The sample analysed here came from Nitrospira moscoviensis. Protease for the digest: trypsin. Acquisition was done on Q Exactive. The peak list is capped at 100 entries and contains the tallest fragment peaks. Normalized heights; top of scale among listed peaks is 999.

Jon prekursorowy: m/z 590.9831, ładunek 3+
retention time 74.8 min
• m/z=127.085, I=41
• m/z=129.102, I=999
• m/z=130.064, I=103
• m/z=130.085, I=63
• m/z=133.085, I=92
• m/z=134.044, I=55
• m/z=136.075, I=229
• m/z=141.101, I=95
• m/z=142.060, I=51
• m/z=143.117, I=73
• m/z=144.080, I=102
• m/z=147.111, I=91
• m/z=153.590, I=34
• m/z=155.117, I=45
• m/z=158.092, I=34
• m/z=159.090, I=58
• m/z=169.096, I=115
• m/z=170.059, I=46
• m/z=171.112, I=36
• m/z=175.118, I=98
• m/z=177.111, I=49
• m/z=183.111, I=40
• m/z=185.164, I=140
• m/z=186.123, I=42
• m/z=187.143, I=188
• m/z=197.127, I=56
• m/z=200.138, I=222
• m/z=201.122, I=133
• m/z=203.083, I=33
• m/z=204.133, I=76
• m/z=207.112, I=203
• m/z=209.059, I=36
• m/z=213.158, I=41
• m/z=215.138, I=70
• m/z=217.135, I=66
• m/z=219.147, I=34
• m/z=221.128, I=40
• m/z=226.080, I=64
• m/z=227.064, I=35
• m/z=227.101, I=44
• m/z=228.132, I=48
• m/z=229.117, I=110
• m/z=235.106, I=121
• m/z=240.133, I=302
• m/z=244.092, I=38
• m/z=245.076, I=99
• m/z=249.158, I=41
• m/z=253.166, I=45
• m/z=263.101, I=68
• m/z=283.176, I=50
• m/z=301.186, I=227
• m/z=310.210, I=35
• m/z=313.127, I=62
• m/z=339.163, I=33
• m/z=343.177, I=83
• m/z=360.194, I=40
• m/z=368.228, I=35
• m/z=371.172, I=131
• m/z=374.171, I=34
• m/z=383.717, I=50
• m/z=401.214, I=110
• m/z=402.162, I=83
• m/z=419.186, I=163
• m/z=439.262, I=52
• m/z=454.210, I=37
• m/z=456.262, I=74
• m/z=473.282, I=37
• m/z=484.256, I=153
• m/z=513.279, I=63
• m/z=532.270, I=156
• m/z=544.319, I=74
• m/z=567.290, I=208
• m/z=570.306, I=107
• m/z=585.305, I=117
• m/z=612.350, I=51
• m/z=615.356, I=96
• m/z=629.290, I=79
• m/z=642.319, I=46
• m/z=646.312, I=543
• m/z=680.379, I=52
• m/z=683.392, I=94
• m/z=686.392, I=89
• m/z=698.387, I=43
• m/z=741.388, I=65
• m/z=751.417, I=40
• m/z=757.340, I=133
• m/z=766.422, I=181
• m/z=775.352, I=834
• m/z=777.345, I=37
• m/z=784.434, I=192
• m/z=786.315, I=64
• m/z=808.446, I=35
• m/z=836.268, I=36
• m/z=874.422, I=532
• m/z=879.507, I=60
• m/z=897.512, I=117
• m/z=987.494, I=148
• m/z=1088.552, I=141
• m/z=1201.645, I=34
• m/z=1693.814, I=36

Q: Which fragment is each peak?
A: y_1+ at 134.04; b_2-NH3+ at 183.11; b_2+ at 200.14; internal PAA at 240.13; y_2-H2O+ at 245.08; b_4+ at 368.23; internal PAAM at 371.17; b_8-H2O++ at 383.72; y_3-NH3+ at 402.16; y_3+ at 419.19; b_5+ at 439.26; internal PAAML at 484.26; internal ENLR at 513.28; y_4+ at 532.27; b_6+ at 570.31; prec-NH3+++ at 585.31; y_5-NH3+ at 629.29; y_5+ at 646.31; b_7+ at 683.39; y_6-H2O+ at 757.34; b_8-H2O+ at 766.42; y_6+ at 775.35; b_8+ at 784.43; y_7+ at 874.42; b_9-H2O+ at 879.51; b_9+ at 897.51; y_8+ at 987.49; y_9+ at 1088.55; y_10+ at 1201.65

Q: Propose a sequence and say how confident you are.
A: AKPAAMLTLVENLRED
Conf.: almost certain, 99%
Lower-ranked matches: n/a
Likely also present: LGGMVTANDEVAAALQGR/3 at m/z 591.63, with b_2+ at 171.11; y_1+ at 175.12; b_3+ at 228.13; y_4+ at 473.28; y_5+ at 544.32; y_6+ at 615.36; y_7+ at 686.39